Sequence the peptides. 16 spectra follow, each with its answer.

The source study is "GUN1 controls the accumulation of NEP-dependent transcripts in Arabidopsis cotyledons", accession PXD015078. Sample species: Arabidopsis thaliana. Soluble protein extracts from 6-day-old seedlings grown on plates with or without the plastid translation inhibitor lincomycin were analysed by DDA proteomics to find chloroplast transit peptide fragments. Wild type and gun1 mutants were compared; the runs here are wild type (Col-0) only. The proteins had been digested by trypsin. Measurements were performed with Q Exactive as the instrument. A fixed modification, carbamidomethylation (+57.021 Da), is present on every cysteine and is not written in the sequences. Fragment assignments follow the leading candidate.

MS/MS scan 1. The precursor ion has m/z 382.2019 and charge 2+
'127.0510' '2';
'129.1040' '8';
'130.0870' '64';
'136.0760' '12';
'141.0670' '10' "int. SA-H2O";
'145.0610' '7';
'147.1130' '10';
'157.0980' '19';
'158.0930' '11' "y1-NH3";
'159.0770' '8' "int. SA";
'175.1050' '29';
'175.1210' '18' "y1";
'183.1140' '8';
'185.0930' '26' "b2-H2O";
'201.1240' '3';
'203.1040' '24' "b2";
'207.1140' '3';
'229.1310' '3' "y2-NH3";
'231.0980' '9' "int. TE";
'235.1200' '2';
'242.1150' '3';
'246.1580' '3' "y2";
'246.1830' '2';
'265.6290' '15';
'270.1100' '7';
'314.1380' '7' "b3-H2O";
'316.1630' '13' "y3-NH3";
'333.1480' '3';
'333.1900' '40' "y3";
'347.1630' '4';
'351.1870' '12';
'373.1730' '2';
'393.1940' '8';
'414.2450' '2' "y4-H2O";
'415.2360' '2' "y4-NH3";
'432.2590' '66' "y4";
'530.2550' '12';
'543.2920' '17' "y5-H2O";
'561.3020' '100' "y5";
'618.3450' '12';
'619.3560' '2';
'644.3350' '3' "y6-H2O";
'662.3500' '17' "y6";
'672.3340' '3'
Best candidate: TTEVSAR (confidence 99%)
Mods: none; Formula: C30H54N10O13; Precursor mass error: +2.7 ppm

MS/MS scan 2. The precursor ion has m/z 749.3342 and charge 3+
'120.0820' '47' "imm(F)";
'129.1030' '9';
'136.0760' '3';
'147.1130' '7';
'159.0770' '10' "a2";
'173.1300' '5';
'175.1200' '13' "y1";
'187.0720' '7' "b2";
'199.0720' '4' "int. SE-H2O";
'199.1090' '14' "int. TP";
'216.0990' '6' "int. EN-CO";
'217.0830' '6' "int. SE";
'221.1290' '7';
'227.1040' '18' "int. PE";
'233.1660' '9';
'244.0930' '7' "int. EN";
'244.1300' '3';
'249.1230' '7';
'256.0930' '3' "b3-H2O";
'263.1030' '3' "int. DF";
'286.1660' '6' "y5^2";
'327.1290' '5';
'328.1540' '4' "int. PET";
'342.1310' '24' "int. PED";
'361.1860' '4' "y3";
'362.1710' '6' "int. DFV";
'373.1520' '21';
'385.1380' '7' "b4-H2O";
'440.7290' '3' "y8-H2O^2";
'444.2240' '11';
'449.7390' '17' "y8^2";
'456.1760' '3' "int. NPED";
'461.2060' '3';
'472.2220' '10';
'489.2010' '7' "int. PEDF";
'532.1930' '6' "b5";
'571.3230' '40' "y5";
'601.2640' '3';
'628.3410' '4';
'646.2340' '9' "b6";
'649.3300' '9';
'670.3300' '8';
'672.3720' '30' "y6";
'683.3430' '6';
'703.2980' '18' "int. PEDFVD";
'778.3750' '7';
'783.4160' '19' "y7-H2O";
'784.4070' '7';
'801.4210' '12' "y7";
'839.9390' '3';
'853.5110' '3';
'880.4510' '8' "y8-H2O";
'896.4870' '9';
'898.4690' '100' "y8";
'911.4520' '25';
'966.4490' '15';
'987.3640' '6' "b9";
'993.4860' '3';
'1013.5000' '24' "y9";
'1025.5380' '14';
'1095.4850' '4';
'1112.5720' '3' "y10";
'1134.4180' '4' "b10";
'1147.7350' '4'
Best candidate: DASEENPEDFVDPETPLGER (confidence 99%)
Mods: none; Formula: C94H140N24O40; Precursor mass error: +6.6 ppm

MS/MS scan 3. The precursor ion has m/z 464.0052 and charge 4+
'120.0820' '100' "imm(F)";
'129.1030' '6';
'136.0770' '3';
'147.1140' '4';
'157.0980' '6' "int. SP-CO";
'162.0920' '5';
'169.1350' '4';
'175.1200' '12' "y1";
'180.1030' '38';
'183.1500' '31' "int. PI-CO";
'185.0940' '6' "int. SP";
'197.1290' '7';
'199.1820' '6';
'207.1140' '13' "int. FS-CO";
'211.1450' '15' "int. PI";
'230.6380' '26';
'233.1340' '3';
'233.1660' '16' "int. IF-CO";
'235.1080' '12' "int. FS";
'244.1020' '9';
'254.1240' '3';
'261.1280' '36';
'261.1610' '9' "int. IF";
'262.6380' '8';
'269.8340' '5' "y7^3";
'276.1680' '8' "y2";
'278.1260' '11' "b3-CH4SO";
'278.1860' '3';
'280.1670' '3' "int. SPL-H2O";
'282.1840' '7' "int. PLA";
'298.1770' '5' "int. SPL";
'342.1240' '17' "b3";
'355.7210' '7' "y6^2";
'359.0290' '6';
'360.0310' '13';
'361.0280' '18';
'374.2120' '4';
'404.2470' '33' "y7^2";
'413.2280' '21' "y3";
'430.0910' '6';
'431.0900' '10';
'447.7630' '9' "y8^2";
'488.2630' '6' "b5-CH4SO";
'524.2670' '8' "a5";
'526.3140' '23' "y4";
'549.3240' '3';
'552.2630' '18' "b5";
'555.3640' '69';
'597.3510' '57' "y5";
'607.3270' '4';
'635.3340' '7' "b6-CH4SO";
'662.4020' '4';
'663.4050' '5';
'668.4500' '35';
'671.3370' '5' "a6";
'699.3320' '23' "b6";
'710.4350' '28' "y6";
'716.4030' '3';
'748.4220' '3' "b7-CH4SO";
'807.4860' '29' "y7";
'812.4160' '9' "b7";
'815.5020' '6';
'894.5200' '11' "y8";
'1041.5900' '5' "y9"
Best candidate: M(+15.99)GHPIFLFSPLAIHTR (confidence 99%)
Mods: oxidation on M1; Formula: C87H133N23O20S; Precursor mass error: +5.3 ppm

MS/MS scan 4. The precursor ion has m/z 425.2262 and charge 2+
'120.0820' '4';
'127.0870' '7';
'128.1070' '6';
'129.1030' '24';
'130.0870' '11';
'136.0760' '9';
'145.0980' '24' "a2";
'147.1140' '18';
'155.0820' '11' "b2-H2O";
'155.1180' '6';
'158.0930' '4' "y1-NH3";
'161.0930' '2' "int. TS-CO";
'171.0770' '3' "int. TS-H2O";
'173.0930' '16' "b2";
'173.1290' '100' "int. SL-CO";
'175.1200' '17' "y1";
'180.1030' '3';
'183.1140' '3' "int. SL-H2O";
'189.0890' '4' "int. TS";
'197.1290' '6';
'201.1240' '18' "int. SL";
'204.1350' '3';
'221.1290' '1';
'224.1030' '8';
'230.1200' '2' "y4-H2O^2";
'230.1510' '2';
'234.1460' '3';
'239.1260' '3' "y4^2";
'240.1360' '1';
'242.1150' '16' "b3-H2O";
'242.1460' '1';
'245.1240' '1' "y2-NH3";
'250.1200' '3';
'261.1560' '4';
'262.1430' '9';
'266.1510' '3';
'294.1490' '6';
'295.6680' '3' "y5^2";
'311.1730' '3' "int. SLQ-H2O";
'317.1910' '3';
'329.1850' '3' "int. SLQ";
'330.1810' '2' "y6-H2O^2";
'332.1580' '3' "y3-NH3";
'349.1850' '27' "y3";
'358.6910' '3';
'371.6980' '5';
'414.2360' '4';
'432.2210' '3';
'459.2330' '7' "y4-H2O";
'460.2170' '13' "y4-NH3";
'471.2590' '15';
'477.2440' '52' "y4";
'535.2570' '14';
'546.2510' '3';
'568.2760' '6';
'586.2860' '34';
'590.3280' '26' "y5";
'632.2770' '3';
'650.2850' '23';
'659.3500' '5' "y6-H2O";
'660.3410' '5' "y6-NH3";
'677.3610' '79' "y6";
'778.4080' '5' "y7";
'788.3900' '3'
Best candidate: ATSLQSSR (confidence 99%)
Mods: none; Formula: C33H60N12O14; Precursor mass error: +3.1 ppm

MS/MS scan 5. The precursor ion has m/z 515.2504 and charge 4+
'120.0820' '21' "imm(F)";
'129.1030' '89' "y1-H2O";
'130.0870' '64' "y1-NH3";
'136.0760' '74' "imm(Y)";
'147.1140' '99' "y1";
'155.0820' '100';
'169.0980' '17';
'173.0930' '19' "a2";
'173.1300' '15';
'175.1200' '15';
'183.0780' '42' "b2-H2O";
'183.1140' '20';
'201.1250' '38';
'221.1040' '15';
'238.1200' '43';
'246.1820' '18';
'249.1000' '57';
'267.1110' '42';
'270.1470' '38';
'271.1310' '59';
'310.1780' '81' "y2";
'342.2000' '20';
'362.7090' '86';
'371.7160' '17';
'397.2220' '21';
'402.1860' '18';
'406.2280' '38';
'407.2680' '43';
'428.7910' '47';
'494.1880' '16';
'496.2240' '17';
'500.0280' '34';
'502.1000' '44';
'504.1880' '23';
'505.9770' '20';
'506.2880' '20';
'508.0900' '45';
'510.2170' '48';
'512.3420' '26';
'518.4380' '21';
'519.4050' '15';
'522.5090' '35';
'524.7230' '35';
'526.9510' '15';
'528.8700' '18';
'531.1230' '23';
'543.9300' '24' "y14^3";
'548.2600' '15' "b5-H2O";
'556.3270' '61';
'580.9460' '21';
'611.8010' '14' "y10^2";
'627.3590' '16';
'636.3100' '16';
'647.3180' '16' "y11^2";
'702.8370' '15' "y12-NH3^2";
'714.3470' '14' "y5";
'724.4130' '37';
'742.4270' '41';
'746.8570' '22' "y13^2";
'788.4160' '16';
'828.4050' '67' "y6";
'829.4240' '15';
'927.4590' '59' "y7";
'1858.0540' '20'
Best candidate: EAVEHAQATGHVNFQEYK (confidence 99%)
Mods: none; Formula: C90H132N26O30; Precursor mass error: +5.9 ppm; Protein: OVARIAN TUMOR DOMAIN-containing deubiquitinating enzyme 2 (OTU2, Q9LPT6); Residues: 191-208

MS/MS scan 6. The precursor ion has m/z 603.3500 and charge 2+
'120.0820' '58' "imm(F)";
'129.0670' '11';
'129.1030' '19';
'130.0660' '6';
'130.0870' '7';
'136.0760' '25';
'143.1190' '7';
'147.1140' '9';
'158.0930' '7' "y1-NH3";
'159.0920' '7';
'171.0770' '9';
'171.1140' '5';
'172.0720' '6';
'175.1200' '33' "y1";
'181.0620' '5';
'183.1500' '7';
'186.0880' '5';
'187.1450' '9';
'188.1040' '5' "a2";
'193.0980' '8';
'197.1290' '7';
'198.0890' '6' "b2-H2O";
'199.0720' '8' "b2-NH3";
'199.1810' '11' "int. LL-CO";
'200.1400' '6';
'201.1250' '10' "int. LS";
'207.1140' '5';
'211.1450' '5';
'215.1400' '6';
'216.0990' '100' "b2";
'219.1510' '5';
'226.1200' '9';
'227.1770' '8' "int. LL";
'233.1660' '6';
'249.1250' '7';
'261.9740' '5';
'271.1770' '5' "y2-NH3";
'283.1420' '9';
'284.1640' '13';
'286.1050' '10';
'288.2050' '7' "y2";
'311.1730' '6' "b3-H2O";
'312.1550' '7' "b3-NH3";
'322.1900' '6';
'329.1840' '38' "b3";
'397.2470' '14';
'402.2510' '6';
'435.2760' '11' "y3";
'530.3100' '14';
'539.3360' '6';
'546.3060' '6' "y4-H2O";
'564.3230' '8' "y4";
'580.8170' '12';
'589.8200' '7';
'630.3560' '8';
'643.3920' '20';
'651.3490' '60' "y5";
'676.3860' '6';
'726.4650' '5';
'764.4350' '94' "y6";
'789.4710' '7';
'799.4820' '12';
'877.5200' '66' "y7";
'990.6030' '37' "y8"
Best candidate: TNLLLSEFLR (confidence 99%)
Mods: none; Formula: C55H92N14O16; Precursor mass error: +3.2 ppm

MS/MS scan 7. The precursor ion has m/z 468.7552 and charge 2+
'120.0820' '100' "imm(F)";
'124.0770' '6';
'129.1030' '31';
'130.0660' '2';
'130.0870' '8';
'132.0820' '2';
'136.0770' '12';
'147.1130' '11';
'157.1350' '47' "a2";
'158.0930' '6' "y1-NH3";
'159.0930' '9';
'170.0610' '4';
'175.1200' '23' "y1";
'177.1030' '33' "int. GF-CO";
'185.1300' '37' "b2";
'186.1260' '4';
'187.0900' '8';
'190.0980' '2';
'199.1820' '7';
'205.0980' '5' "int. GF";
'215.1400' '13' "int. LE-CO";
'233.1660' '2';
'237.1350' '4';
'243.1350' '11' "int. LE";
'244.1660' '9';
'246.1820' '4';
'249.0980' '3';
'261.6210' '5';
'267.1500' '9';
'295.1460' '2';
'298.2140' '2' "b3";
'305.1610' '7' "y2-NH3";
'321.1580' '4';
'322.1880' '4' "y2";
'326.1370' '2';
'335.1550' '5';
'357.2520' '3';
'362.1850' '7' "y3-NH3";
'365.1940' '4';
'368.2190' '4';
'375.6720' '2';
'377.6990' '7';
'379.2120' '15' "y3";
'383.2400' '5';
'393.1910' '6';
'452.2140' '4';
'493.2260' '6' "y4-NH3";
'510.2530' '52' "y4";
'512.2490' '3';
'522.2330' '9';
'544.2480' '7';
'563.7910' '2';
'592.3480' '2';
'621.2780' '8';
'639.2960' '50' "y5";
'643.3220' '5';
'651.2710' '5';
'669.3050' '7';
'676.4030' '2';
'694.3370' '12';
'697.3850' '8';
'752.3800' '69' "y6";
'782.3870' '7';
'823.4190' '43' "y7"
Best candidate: LALEMGFR (confidence 99%)
Mods: none; Formula: C42H69N11O11S; Precursor mass error: +6.4 ppm

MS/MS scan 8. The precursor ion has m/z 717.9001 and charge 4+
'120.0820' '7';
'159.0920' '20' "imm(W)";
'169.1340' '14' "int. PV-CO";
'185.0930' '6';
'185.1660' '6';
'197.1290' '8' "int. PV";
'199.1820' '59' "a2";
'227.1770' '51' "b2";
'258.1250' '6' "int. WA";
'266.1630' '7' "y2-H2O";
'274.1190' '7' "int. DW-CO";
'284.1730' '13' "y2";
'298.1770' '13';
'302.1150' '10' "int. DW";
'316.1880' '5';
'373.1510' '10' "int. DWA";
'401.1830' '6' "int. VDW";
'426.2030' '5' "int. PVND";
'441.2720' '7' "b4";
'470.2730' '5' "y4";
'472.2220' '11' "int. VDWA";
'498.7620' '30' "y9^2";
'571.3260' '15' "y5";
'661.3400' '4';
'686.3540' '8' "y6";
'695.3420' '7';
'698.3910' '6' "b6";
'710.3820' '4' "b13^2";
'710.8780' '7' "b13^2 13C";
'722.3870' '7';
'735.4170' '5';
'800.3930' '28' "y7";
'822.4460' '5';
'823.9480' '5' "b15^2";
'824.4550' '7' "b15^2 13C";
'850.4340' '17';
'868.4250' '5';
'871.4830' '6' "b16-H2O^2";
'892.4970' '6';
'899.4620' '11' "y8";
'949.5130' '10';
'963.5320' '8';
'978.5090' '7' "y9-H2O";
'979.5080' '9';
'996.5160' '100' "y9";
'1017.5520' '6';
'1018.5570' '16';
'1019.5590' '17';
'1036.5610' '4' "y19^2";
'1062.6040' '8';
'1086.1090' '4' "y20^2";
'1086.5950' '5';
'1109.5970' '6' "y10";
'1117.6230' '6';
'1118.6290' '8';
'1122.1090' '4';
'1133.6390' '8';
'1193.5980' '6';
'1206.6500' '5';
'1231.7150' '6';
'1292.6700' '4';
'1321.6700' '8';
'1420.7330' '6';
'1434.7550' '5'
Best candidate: LLVDWAVDSGLHLVQLLPVNDTSVHK (confidence 99%)
Mods: none; Formula: C131H210N34O38; Precursor mass error: +5.8 ppm

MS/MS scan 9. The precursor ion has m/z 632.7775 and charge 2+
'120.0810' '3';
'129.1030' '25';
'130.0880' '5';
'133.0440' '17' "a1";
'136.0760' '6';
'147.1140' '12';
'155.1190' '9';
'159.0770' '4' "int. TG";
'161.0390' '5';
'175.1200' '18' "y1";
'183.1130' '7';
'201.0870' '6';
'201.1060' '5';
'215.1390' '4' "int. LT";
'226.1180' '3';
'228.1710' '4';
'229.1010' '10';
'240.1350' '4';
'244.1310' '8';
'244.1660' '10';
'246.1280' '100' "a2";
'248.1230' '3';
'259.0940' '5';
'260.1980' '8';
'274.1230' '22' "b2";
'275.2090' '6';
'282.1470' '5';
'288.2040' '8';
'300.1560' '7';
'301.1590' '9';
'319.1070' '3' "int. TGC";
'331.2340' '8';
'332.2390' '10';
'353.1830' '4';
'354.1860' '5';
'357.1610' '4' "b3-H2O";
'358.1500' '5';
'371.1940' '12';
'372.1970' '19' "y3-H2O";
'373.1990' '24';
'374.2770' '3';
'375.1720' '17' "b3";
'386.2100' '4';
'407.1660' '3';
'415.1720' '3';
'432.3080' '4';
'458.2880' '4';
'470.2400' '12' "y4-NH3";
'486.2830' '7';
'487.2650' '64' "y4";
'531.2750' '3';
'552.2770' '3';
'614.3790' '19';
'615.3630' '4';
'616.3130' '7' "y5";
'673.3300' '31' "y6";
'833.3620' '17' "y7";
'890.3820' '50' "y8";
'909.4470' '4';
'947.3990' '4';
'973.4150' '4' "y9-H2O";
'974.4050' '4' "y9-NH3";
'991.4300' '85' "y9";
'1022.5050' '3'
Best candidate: CLTGCGEPSQR (confidence 99%)
Mods: only the fixed ones; Formula: C48H81N17O19S2; Precursor mass error: +5.4 ppm

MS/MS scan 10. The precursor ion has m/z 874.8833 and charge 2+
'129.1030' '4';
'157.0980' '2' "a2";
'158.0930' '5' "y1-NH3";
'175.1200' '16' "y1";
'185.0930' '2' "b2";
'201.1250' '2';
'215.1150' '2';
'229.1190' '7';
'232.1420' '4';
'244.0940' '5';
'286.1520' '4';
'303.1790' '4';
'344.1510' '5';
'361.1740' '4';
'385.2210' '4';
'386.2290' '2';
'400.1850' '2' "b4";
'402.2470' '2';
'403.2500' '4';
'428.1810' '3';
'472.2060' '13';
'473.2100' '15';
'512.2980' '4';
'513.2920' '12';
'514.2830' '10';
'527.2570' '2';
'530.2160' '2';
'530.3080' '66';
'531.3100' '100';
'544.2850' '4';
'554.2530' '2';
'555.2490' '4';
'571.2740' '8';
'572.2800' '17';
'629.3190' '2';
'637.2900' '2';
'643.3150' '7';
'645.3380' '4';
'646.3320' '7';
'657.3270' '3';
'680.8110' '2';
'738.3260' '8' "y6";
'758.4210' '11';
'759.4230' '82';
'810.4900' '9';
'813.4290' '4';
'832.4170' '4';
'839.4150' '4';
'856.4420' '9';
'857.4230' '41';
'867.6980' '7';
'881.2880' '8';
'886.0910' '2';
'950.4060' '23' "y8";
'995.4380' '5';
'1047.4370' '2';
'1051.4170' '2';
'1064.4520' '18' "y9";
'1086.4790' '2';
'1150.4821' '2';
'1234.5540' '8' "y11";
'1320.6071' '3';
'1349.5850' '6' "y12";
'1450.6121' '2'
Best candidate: SPNTDGINPDSCTNTR (confidence 90%)
Mods: only the fixed ones; Formula: C67H109N23O30S; Precursor mass error: +5.1 ppm

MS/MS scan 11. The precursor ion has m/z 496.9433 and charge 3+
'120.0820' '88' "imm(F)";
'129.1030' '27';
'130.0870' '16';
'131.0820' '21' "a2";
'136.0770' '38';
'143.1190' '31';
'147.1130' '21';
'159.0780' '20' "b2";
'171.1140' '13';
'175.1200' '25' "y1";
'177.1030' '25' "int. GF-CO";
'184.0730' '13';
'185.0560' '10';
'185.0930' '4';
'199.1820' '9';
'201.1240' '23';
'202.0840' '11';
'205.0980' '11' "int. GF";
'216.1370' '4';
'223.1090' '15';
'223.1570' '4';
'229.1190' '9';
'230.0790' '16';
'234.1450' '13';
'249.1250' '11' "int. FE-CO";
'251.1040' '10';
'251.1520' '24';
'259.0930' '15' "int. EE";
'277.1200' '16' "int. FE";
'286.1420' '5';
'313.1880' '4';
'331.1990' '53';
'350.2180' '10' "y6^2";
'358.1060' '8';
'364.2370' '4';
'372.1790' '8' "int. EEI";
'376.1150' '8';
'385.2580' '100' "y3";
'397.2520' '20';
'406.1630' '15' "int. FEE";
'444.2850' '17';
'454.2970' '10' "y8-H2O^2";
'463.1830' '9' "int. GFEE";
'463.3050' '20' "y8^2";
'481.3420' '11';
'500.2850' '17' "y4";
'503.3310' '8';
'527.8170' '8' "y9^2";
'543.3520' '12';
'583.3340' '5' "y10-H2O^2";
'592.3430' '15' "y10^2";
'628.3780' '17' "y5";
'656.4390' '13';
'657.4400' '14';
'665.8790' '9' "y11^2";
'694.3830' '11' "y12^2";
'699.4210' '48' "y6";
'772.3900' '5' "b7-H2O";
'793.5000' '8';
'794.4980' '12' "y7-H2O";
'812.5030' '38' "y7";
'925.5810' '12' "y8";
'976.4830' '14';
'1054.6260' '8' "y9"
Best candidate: TGFEEILAKDPLR (confidence 99%)
Mods: none; Formula: C67H109N17O21; Precursor mass error: +6.5 ppm

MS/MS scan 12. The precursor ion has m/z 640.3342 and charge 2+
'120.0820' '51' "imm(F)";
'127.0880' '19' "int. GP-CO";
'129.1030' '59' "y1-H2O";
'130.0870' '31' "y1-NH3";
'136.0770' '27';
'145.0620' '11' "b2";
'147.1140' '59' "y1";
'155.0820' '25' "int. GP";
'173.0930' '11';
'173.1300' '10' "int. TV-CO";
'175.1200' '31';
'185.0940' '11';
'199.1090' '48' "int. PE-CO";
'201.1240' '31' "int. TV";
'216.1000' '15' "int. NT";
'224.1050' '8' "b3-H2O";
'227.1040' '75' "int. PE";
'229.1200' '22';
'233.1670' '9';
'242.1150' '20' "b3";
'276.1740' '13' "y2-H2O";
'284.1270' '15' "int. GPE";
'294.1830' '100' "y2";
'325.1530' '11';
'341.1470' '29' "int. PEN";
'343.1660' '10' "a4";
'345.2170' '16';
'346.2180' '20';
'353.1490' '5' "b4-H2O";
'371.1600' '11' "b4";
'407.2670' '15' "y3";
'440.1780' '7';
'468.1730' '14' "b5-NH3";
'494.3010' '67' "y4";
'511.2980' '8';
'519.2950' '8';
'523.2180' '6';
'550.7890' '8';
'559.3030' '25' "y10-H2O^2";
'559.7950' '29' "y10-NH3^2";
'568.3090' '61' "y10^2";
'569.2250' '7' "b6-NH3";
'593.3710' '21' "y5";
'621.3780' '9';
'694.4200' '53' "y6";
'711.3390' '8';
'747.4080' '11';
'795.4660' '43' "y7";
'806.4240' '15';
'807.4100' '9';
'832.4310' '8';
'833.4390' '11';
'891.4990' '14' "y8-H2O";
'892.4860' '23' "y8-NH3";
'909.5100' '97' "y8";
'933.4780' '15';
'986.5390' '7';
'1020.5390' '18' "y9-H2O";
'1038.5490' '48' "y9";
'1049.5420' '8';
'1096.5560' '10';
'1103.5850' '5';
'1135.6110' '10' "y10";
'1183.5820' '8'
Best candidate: SGPENTTVSIFK (confidence 99%)
Mods: none; Formula: C56H90N14O20; Precursor mass error: +6.5 ppm

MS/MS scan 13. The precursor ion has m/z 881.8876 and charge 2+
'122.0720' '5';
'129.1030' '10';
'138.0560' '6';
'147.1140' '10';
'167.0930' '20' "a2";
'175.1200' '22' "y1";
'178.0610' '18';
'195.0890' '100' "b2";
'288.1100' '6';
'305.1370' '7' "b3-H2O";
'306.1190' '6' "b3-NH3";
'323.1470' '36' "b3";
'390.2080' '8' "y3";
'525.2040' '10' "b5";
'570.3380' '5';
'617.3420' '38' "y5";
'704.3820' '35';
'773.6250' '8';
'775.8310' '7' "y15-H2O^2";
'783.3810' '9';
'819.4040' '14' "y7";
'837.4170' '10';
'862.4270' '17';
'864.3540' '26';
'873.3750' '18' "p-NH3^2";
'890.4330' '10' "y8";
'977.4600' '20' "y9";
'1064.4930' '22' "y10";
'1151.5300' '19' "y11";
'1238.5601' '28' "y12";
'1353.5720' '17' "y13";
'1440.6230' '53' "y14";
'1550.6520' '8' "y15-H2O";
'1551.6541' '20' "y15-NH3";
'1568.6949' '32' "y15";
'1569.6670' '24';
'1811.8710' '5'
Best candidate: GHQSDSSSSASDQVQSR (confidence 99%)
Mods: none; Formula: C66H107N25O32; Precursor mass error: +5.2 ppm

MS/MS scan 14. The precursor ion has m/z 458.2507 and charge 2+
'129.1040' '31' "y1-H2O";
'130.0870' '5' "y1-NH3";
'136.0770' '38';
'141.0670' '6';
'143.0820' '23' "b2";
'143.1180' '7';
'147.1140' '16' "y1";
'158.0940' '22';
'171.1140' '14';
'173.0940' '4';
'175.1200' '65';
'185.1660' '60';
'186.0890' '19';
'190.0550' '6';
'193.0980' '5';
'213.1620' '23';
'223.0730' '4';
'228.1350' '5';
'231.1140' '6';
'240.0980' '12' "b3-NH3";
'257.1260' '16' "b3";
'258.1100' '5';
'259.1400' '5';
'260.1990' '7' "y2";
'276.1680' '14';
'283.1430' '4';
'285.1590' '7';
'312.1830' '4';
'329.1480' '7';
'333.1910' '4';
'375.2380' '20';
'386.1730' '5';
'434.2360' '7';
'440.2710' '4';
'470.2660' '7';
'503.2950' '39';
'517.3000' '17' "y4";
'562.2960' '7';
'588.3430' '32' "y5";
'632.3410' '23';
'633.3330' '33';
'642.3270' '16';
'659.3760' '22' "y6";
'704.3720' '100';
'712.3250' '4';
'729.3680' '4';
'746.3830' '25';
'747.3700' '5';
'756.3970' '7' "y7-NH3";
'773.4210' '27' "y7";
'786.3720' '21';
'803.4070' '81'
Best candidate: AANAAEQLK (confidence 99%)
Mods: none; Formula: C38H66N12O14; Precursor mass error: +5.1 ppm

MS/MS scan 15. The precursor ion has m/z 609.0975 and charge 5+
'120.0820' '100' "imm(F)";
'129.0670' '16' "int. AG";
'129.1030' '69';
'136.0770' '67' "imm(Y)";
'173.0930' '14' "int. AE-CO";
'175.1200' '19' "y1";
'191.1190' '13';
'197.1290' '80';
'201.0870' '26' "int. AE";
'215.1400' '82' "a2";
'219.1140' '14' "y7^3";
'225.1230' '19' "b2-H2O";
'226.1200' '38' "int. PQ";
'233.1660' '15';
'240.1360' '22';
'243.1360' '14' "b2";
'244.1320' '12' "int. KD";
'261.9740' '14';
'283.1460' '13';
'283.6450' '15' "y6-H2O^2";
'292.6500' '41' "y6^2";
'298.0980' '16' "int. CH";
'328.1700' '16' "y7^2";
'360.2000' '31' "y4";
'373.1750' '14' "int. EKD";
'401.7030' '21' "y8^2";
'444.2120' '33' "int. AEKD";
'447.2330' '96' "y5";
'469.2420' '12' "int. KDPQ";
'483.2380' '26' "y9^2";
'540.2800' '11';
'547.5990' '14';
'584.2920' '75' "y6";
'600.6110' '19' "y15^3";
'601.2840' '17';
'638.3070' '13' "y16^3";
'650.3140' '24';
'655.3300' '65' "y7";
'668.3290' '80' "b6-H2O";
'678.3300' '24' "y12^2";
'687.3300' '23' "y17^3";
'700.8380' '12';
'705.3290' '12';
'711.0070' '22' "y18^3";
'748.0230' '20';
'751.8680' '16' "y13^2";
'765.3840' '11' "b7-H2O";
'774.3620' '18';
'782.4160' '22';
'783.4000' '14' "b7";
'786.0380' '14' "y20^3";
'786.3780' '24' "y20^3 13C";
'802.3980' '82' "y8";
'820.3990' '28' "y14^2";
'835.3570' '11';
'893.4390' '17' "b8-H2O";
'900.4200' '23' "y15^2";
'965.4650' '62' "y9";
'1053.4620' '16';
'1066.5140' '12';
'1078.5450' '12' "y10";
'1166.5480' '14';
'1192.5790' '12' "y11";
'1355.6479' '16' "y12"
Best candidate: ELAEKDPQAFICHFYNIYFAHSAGGR (confidence 99%)
Mods: only the fixed ones; Formula: C139H197N37O39S; Precursor mass error: +7.3 ppm

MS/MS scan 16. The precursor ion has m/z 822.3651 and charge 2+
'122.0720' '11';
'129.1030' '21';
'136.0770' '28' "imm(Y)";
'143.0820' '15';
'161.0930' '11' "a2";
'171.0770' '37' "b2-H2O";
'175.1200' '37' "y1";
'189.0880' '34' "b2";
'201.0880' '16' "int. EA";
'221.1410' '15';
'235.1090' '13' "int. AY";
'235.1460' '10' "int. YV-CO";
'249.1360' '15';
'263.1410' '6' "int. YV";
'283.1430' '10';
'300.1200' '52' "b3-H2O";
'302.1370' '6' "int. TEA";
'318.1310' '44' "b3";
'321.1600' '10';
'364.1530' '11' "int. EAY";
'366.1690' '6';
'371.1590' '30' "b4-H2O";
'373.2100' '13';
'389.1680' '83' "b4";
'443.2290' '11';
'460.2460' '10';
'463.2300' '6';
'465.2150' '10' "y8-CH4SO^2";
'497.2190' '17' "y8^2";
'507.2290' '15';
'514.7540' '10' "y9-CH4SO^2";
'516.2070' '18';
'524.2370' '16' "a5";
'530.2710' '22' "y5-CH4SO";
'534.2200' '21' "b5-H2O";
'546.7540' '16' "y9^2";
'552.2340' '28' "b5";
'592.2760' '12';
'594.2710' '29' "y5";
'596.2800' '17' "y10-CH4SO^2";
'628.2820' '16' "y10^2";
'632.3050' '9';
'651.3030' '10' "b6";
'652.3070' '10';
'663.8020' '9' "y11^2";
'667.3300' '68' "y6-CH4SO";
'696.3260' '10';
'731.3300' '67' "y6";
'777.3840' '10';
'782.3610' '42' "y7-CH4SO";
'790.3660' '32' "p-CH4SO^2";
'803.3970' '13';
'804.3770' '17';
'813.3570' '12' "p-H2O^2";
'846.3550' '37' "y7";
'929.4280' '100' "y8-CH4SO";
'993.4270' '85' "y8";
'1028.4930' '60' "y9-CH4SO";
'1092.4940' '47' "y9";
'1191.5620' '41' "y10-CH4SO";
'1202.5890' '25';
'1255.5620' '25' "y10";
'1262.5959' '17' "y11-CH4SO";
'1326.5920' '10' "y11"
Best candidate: STEAYVFDHSNM(+15.99)AR (confidence 99%)
Mods: oxidation on M12; Formula: C69H102N20O25S; Precursor mass error: +6.7 ppm